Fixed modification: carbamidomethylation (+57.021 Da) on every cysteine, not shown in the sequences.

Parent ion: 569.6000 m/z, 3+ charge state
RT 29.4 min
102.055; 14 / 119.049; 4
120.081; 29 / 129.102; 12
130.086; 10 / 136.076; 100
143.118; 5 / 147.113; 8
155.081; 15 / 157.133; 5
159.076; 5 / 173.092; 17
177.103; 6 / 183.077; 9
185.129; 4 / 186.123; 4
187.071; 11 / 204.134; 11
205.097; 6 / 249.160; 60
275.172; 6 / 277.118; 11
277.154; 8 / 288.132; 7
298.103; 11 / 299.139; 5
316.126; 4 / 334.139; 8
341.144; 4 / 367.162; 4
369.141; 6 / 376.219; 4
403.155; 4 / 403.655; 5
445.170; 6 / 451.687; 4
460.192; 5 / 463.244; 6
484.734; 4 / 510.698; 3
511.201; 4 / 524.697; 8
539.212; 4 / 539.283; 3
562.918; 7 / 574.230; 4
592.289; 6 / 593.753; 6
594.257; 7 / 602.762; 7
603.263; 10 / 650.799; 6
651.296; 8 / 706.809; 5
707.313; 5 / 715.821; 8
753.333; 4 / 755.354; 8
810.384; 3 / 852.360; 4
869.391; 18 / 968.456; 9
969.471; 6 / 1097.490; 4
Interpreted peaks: 147.113 y(1)+ +K; 463.244 y(3)+ +CR; 592.289 y(4)+ +E; 755.354 y(5)+ +Y; 869.391 y(6)+ +N; 968.456 y(7)+ +V; 484.734 y(7)++; 1097.490 y(8)+ +E; 651.296 y(10)++ +GF; 715.821 y(11)++ +E; 277.154 b(2)+ +YI; 129.102 y(1)-H2O+; 130.086 y(1)-NH3+; 288.132 y(4)-NH3++; 852.360 y(6)-NH3+; 706.809 y(11)-H2O++; 707.313 y(11)-NH3++; 249.160 a(2)+; 159.076 int. EG-CO; 177.103 int. GF-CO; 187.071 int. EG; 205.097 int. GF; 277.118 int. FE; 334.139 int. EGF; 102.055 Imm-E; 120.081 Imm-F; 136.076 Imm-Y
Best candidate: YIEGFEVNYECRK
Chance of being right: 99%
Modifications: only the fixed ones
Molecular formula: C76H111N19O24S
Calculated mass: 1705.7770 Da
Neutral mass: 1705.778 Da
Order not fixed by the main ion series: Y1-I2, G4-F5, C11-R12

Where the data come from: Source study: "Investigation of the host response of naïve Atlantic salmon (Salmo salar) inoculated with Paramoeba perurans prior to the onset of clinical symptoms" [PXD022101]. organism=Salmo salar. Serum diluted in Tris/SDS buffer, reduced with DTT, FASP clean-up, iodoacetamide alkylation, trypsin digestion, C18 StageTip desalting; 60 min C18 nanoLC gradient, Q Exactive data-dependent top-12 HCD, label-free. Sample conditions: material: blood serum. Enzyme used for proteolysis: trypsin. Instrument = Q Exactive; fragmentation = HCD.